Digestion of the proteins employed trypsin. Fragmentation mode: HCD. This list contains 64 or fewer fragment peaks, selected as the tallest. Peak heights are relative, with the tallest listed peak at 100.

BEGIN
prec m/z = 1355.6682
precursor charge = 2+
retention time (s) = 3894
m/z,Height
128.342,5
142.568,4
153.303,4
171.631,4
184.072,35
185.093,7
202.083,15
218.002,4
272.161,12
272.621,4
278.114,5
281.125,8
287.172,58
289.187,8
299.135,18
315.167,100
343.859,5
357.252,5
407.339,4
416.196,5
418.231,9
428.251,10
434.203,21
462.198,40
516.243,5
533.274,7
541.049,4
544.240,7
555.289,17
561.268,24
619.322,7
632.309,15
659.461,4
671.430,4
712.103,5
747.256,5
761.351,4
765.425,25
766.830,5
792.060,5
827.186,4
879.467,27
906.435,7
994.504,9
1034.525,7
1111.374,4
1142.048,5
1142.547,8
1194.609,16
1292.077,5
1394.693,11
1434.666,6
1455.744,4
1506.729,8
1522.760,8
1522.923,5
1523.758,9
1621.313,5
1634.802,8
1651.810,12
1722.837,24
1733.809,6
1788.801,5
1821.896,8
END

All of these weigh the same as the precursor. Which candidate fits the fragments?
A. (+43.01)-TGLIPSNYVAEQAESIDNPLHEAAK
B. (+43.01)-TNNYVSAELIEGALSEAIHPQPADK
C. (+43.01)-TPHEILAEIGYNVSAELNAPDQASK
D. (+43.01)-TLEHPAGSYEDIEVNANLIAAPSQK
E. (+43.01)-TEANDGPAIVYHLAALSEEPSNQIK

Answer A: (+43.01)-TGLIPSNYVAEQAESIDNPLHEAAK.

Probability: 0.99
Fragment annotation:
b2-H2O	184.07
internal PS	185.09
b2	202.08
y3-NH3	272.16
internal NY	278.11
internal PSN-H2O	281.13
a3	287.17
y3	289.19
internal PSN	299.14
b3	315.17
y4	418.23
b4	428.25
internal PSNY	462.20
y5	555.29
internal PSNYV	561.27
internal PLHEAA	619.32
internal PSNYVA	632.31
y7	765.43
y8	879.47
y9	994.50
y21++	1142.05
y21++ 13C	1142.55
y11	1194.61
y13	1394.69
y14	1522.76
y14 13C	1523.76
y15	1651.81
y16	1722.84
y17	1821.90